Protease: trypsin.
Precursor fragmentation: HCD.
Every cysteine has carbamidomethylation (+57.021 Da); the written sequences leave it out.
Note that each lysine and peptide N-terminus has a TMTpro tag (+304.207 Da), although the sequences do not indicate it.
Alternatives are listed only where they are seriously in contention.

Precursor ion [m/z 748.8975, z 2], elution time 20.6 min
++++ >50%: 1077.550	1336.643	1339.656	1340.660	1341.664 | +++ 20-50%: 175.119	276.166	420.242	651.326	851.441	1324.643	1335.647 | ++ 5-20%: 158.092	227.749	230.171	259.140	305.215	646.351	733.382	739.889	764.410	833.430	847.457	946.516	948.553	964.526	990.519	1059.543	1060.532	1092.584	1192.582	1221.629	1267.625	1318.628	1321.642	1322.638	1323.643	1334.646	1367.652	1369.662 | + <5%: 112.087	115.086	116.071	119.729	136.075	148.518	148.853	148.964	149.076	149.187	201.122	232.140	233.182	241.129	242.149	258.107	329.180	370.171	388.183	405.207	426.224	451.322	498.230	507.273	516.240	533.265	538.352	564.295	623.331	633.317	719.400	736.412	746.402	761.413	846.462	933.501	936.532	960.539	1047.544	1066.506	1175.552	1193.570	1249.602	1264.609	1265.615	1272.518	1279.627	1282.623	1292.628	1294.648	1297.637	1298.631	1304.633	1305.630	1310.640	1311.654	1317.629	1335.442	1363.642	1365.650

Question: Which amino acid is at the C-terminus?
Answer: Arginine, symbol R.

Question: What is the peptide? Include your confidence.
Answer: DSGSISLQETR
Match confidence: 99%
Alternative assignments: n/a

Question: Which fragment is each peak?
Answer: 112.09 (imm(R-NH3)), 158.09 (y1-NH3), 175.12 (y1), 259.14 (y2-NH3), 276.17 (y2), 305.22 (cleaved tag), 329.18 (int(SLQ)), 388.18 (y3-NH3), 405.21 (y3), 420.24 (b1), 507.27 (b2), 516.24 (y4-NH3), 533.27 (y4), 564.30 (b3), 623.33 (a4), 633.32 (b4-H2O), 646.35 (y5), 651.33 (b4), 733.38 (y6), 736.41 (a5), 739.89 (prec-H2O 2+), 746.40 (b5-H2O), 764.41 (b5), 833.43 (b6-H2O), 846.46 (y7), 851.44 (b6), 933.50 (y8), 936.53 (a7), 946.52 (b7-H2O), 964.53 (b7), 990.52 (y9), 1059.54 (y10-H2O), 1060.53 (y10-NH3), 1077.55 (y10), 1092.58 (b8), 1221.63 (b9)